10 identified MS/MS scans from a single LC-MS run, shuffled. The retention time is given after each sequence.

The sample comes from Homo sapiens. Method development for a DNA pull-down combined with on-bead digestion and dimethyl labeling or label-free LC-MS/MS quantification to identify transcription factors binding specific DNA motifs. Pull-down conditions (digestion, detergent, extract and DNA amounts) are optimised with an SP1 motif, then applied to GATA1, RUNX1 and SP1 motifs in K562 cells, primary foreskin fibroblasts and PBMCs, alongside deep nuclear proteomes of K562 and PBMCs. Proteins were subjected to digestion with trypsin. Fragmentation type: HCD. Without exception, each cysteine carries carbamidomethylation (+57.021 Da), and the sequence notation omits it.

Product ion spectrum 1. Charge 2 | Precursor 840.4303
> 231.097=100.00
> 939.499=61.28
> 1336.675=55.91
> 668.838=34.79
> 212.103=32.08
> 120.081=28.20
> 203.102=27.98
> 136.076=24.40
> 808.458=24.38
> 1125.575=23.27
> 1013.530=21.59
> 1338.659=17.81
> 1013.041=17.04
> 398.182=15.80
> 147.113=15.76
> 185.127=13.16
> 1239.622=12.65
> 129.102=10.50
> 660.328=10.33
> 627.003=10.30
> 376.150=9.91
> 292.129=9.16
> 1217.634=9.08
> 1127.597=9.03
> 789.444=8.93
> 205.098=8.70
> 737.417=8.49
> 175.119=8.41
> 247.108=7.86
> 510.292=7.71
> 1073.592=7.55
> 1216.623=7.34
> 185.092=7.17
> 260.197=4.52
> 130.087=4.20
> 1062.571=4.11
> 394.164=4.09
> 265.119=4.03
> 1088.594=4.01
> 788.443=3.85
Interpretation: TEIPNWMANLSYIK
Assignment confidence: almost certain
What each peak is: y(1)-H2O 129.102, y(1)-NH3 130.087, imm(Y) 136.076, y(1) 147.113, a(2) 203.102, int PN 212.103, b(2) 231.097, y(2) 260.197, int PNW 398.182, y(4) 510.292, y(11)-NH3++ 660.328, y(11)++ 668.838, y(6) 737.417, y(7) 808.458, y(8) 939.499, y(9) 1125.575, y(10) 1239.622, y(11) 1336.675
Retention time: 209.7 min

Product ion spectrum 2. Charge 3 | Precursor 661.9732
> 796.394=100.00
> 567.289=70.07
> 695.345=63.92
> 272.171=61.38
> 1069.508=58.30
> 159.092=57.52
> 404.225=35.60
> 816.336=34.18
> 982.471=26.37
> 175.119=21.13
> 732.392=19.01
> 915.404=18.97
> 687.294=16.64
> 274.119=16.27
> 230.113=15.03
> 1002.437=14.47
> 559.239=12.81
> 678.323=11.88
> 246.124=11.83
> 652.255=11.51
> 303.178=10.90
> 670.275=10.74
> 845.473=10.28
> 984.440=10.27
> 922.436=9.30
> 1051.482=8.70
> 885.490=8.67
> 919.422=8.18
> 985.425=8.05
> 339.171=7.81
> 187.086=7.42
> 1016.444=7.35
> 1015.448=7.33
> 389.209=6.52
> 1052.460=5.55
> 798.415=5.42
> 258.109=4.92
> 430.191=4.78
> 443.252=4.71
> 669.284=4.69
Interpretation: GDKEEQEVSWTQYTQR
Assignment confidence: almost certain
What each peak is: imm(W) 159.092, y(1) 175.119, int TQ 230.113, int SW-CO 246.124, int EQ 258.109, int SW 274.119, y(2) 303.178, y(5)-H2O++ 339.171, y(3) 404.225, b(4) 430.191, b(5) 559.239, y(4) 567.289, b(6)-H2O 669.284, y(5)-NH3 678.323, b(6) 687.294, y(5) 695.345, y(6) 796.394, b(7) 816.336, b(8) 915.404, y(7) 982.471, b(9) 1002.437, y(8) 1069.508
Retention time: 63.6 min

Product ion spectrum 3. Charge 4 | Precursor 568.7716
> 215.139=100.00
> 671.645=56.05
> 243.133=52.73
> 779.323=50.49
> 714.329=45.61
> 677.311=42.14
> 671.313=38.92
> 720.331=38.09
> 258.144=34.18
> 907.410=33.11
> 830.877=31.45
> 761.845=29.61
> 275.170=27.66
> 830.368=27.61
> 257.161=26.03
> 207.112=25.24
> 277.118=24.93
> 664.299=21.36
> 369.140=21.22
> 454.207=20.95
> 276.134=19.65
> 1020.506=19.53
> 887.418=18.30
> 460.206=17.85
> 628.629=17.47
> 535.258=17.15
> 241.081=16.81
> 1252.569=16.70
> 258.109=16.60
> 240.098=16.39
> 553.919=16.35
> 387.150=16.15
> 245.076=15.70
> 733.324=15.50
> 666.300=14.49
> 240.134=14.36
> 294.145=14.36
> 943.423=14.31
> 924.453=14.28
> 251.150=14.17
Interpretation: LEEQLHNEMQLKDEMEQK
Assignment confidence: almost certain
What each peak is: a(2) 215.139, int EQ-H2O 240.098, b(2) 243.133, int DE 245.076, int LH 251.150, y(2)-H2O 257.161, int EQ 258.109, y(2)-NH3 258.144, y(2) 275.170, int EEQ-H2O 369.140, int EEQ 387.150, y(7)++ 454.207, y(4) 535.258, y(13)+++ 553.919, y(5) 664.299, y(16)+++ 677.311, y(17)+++ 720.331, y(12)++ 761.845, y(6) 779.323, y(13)++ 830.368, y(7) 907.410, y(8) 1020.506, b(10) 1252.569
Retention time: 66.7 min

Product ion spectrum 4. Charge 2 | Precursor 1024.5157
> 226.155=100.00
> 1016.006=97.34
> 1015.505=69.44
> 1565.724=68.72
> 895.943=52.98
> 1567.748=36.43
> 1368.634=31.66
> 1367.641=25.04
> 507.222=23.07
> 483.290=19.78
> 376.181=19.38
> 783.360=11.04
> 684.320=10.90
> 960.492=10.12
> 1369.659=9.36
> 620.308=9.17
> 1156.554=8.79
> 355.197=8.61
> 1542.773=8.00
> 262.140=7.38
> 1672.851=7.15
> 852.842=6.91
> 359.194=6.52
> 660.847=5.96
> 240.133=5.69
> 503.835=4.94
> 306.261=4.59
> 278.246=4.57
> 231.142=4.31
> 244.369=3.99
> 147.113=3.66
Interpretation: EKPKPTPDYLMQLMNDK
Assignment confidence: almost certain
What each peak is: y(1) 147.113, int KP 226.155, b(2)-H2O 240.133, y(2) 262.140, b(3) 355.197, y(3) 376.181, b(4) 483.290, y(4) 507.222, y(5) 620.308, y(11)++ 684.320, y(13)++ 783.360, y(15)++ 895.943, precursor-H2O++ 1015.505, precursor-NH3++ 1016.006, y(11) 1367.641, y(11) M+1 1368.634, y(13) 1565.724, b(14) 1672.851
Retention time: 133.7 min

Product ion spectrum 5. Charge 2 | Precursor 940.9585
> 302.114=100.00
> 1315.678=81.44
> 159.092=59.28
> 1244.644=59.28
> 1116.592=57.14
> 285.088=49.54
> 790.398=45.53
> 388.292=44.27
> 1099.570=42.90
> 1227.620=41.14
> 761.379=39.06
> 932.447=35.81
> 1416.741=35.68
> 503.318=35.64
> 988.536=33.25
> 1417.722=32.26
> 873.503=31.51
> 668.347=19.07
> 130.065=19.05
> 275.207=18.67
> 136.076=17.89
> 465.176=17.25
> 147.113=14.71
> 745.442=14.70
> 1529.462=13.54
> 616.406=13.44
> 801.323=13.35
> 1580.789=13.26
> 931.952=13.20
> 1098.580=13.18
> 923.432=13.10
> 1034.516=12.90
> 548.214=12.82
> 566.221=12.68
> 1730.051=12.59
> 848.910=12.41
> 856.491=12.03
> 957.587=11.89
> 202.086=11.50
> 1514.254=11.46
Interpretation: WDYTAQQDQELDIKK
Assignment confidence: almost certain
What each peak is: imm(Y) 136.076, y(1) 147.113, imm(W) 159.092, y(2) 275.207, b(2) 302.114, y(3) 388.292, b(3) 465.176, y(4) 503.318, b(4)-H2O 548.214, b(4) 566.221, y(5) 616.406, y(6) 745.442, y(13)++ 790.398, y(7)-NH3 856.491, y(7) 873.503, precursor-H2O++ 931.952, precursor-NH3++ 932.447, y(8) 988.536, y(9)-H2O 1098.580, y(9)-NH3 1099.570, y(9) 1116.592, y(10)-NH3 1227.620, y(10) 1244.644, y(11) 1315.678, y(12) 1416.741
Retention time: 70.4 min

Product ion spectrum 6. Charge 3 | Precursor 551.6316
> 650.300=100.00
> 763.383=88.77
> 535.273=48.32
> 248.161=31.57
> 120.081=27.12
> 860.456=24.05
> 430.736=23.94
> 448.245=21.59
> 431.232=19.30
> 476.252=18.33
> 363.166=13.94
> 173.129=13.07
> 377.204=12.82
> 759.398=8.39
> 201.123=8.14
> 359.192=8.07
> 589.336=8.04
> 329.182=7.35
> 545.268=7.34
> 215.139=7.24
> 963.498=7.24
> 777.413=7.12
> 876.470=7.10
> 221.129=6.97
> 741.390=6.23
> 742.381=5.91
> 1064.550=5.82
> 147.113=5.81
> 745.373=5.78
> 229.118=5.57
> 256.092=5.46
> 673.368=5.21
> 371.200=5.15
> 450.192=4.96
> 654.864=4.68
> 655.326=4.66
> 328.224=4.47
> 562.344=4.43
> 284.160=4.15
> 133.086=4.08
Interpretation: FTNLLTSILDSAETK
Assignment confidence: almost certain
What each peak is: imm(F) 120.081, y(1) 147.113, int SI-CO 173.129, int SI 201.123, int LT 215.139, a(2) 221.129, int LD 229.118, y(2) 248.161, int LLT 328.224, int TNL 329.182, y(3)-H2O 359.192, b(3) 363.166, y(3) 377.204, y(4) 448.245, b(4) 476.252, y(5) 535.273, b(5) 589.336, y(6) 650.300, y(7)-H2O 745.373, b(7)-H2O 759.398, y(7) 763.383, b(7) 777.413, y(8) 876.470, y(9) 963.498, y(10) 1064.550
Retention time: 223.0 min

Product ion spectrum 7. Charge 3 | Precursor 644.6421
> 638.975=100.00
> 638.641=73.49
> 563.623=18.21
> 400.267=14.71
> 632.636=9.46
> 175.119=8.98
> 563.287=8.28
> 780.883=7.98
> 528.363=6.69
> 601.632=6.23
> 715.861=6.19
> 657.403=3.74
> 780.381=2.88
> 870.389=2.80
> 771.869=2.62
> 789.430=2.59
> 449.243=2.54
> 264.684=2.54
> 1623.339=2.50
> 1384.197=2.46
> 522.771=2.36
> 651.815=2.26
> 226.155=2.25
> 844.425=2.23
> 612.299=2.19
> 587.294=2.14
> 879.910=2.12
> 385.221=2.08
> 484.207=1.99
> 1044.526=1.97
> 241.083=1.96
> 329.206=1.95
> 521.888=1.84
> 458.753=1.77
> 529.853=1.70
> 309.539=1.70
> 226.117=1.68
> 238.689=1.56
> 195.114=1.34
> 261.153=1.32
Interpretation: EDKEKEEEEEEKPKR
Assignment confidence: highly likely
What each peak is: y(1) 175.119, int KP 226.155, y(4)++ 264.684, y(5)++ 329.206, y(3) 400.267, y(7)-H2O++ 449.243, b(4)-H2O 484.207, y(8)++ 522.771, y(4) 528.363, y(13)+++ 563.287, y(9)++ 587.294, y(14)+++ 601.632, b(5)-H2O 612.299, precursor-H2O+++ 638.641, precursor-NH3+++ 638.975, y(10)++ 651.815, y(5) 657.403, y(11)++ 715.861, y(12)-NH3++ 771.869, y(12)++ 780.381, y(13)++ 844.425, b(7)-H2O 870.389, y(8) 1044.526
Retention time: 7.8 min

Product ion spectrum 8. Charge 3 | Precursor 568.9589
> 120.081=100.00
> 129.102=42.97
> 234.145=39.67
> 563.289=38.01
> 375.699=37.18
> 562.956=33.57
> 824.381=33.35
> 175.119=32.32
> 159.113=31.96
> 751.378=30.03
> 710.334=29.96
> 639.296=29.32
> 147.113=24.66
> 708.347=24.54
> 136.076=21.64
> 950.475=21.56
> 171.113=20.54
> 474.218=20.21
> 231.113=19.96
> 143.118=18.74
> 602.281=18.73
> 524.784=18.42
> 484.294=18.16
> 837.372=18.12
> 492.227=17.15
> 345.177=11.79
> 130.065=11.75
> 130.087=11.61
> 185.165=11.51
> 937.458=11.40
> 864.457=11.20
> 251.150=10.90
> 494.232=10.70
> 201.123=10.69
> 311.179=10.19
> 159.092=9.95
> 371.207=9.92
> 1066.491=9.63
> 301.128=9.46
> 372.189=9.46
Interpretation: QFLIHELNAFEESK
Assignment confidence: almost certain
What each peak is: imm(F) 120.081, y(1)-H2O 129.102, y(1)-NH3 130.087, y(1) 147.113, y(2) 234.145, int IH 251.150, b(5)-H2O++ 311.179, y(3)-H2O 345.177, b(3)-H2O 371.207, b(3)-NH3 372.189, b(6)-H2O++ 375.699, y(4)-H2O 474.218, b(4)-H2O 484.294, y(4) 492.227, int HELN 494.232, b(9)-H2O++ 524.784, precursor-H2O+++ 562.956, precursor-NH3+++ 563.289, y(10)++ 602.281, y(5) 639.296, y(6) 710.334, b(6)-NH3 751.378, y(7) 824.381, b(7)-NH3 864.457, y(8) 937.458, y(9) 1066.491
Retention time: 143.8 min

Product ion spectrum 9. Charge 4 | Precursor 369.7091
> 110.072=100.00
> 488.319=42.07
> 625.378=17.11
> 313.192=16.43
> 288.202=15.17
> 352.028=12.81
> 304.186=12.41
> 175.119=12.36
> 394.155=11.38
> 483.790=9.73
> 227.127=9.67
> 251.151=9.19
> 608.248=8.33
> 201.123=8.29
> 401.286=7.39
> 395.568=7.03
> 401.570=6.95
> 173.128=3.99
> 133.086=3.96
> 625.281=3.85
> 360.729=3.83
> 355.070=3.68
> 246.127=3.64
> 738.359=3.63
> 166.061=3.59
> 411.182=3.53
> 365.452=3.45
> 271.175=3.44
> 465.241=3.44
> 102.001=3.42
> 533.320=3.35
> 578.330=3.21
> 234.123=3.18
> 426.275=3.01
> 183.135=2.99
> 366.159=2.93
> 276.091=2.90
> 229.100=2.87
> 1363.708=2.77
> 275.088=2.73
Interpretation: CLHVDLLHSILR
Assignment confidence: almost certain
What each peak is: imm(H) 110.072, int SI-CO 173.128, y(1) 175.119, int SI 201.123, a(2) 246.127, int LH 251.151, y(2)-NH3 271.175, y(2) 288.202, y(5)-H2O++ 304.186, y(5)++ 313.192, y(6)-H2O++ 360.729, precursor-NH3++++ 365.452, y(3) 401.286, y(10)+++ 401.570, b(3) 411.182, y(7)++ 426.275, y(8)++ 483.790, y(4) 488.319, y(9)++ 533.320, b(5) 625.281, y(5) 625.378, b(6) 738.359
Retention time: 145.3 min

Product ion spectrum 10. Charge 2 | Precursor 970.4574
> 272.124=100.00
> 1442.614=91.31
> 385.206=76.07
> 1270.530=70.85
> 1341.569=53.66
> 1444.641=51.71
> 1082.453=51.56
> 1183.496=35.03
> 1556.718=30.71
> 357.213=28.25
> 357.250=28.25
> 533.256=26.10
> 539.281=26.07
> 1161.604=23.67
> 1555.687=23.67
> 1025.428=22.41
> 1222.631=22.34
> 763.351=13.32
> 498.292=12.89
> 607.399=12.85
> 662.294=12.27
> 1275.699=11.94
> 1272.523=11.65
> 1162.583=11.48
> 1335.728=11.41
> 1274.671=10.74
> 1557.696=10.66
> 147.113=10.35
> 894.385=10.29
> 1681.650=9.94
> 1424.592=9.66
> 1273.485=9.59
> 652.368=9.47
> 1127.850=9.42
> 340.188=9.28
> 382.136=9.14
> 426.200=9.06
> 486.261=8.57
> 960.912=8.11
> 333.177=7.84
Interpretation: GDVLITASTGMMTEAEGEK
Assignment confidence: almost certain
What each peak is: y(1) 147.113, b(3) 272.124, y(3) 333.177, a(4) 357.213, b(4) 385.206, b(5) 498.292, y(5) 533.256, b(7)-H2O 652.368, y(6) 662.294, y(7) 763.351, y(8) 894.385, y(9) 1025.428, y(10) 1082.453, y(11) 1183.496, y(12) 1270.530, y(13) 1341.569, y(14)-H2O 1424.592, y(14) 1442.614, y(15) 1555.687
Retention time: 142.1 min